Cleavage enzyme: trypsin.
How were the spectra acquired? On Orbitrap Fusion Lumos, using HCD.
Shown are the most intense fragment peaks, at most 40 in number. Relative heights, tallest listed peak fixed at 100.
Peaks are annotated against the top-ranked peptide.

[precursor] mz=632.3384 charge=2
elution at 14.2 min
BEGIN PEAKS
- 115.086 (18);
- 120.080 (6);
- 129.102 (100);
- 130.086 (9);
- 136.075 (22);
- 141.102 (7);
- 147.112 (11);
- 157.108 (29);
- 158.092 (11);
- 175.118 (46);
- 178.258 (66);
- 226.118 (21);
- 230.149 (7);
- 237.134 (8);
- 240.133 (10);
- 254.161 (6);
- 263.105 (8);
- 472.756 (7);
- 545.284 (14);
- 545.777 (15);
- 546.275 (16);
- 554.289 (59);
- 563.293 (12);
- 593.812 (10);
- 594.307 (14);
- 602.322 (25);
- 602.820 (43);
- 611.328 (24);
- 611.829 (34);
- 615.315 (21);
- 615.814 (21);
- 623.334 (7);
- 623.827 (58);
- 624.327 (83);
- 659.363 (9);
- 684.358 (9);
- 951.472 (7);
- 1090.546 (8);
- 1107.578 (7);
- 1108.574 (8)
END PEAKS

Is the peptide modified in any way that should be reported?
No, nothing to report.

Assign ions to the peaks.
y1+ +R 175.118, y4+ +PQY 563.293, y8+ 1107.578, y8++ 554.289, b2+ +RP 254.161, b4+ +QY 545.284, y1-H2O+ 157.108, y1-NH3+ 158.092, y8-NH3+ 1090.546, y8-NH3++ 545.777, b2-NH3+ 237.134, b5-NH3+ 684.358, precursor-H2O++ 623.334, precursor-NH3++ 623.827, immonium Y 136.075, y8-NH3++ isotope 546.275, precursor-NH3++ isotope 624.327, y8+ isotope 1108.574

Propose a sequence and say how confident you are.
RPQYRPQYR - very strong, 99%

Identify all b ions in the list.
b2 and b4.

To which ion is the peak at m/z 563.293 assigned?
What appears at m/z 563.293 is y4+, namely the last 4 residues (PQYR), charge 1+.

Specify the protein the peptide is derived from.
Y-box-binding protein 3 (YBX3, P16989), residues 225 to 233.

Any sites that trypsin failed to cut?
None present.